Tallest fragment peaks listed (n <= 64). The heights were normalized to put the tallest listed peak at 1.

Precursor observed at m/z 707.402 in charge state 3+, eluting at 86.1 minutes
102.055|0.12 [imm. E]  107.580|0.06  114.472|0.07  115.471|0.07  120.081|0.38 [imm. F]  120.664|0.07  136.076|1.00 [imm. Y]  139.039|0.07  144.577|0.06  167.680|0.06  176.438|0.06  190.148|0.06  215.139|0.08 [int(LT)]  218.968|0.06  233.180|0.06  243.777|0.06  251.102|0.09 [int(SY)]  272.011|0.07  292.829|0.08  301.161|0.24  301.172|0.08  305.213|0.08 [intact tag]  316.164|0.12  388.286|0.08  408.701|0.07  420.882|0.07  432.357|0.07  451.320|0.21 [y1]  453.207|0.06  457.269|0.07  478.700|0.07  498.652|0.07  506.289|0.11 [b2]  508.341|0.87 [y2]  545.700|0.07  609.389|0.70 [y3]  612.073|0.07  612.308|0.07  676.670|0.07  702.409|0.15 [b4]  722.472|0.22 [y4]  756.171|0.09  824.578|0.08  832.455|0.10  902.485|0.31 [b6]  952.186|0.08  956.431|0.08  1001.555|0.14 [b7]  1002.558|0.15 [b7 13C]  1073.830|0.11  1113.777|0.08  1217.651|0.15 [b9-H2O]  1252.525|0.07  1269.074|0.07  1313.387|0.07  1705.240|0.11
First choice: [+304.2071]-NSPVEAVFSYLTGK[+304.2071]
Chance of being right: 0.99
Modifications: a TMTpro tag on the N-terminus and a TMTpro tag on K14; Backbone bonds with an ion: 8 of 13; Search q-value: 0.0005; Organism: Homo sapiens; Observed mass: 2119.184 Da; Residues whose order the peaks leave open: N1-S2, P3-V4, E5-A6, F8-Y10

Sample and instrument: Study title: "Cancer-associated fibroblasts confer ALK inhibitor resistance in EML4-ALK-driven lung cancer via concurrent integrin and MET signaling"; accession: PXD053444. Sample from Homo sapiens. The study asks how cancer-associated fibroblasts make EML4-ALK-driven non-small cell lung cancer cells resistant to ALK kinase inhibitors. Cell-type-specific labelling with amino acid precursors (CTAP) was combined with TMTpro 16-plex expression proteomics to compare cancer cells in monoculture and in coculture with fibroblasts, treated with vehicle (DMSO) or an ALK inhibitor, with 4 replicates each. All runs here are high-pH fractions of one multiplexed pool. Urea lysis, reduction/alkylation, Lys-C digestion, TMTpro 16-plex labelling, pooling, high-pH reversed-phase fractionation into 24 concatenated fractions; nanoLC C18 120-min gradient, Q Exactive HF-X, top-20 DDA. Sample details: run type: fraction series; extract: whole proteome (no phospho-enrichment); tmt channels: vehicle (DMSO) or ALK inhibitor (AL1), monoculture or coculture with fibroblasts, 4 replicates each; fraction: 11. Method used for fragmentation: HCD.